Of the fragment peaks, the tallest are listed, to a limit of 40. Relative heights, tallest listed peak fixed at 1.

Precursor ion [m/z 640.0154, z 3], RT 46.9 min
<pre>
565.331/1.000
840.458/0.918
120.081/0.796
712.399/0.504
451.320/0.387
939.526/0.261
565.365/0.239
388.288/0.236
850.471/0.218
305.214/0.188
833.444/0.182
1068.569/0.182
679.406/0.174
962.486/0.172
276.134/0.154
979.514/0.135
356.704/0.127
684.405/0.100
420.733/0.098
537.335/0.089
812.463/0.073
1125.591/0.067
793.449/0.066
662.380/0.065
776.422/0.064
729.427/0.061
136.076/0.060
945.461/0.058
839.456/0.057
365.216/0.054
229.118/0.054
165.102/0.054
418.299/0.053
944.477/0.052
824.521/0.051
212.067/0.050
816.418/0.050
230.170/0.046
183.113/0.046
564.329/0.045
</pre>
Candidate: [TMTpro]-PYFQVEGNNNK[TMTpro] (almost certain)
Calculated mass: 1917.0242 Da; Precursor mass error: +0.1 ppm; Matched intensity: 84%; Backbone bonds with an ion: 9 of 10; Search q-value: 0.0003; Species: Mus musculus; Stretches of unproven order: P1-Y2
Identified fragments: 451.320 -> y(1)+, 565.365 -> y(2)+, 679.406 -> y(3)+, 793.449 -> y(4)+, 850.471 -> y(5)+, 979.514 -> y(6)+, 565.331 -> b(2)+, 712.399 -> b(3)+, 840.458 -> b(4)+, 939.526 -> b(5)+, 1068.569 -> b(6)+, 1125.591 -> b(7)+, 662.380 -> y(3)-NH3+, 776.422 -> y(4)-NH3+, 833.444 -> y(5)-NH3+, 962.486 -> y(6)-NH3+, 537.335 -> a(2)+, 684.405 -> a(3)+, 812.463 -> a(4)+, 229.118 -> int. VE, 276.134 -> int. FQ, 120.081 -> F immonium, 136.076 -> Y immonium, 305.214 -> cleaved tag

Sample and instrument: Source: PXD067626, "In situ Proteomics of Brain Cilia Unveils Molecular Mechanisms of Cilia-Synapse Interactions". Species sampled: Mus musculus. Sample details: extract: streptavidin-enriched biotinylated proteins; fraction: fraction 7. Enzymatic digestion was performed using trypsin. The data were collected using HCD fragmentation.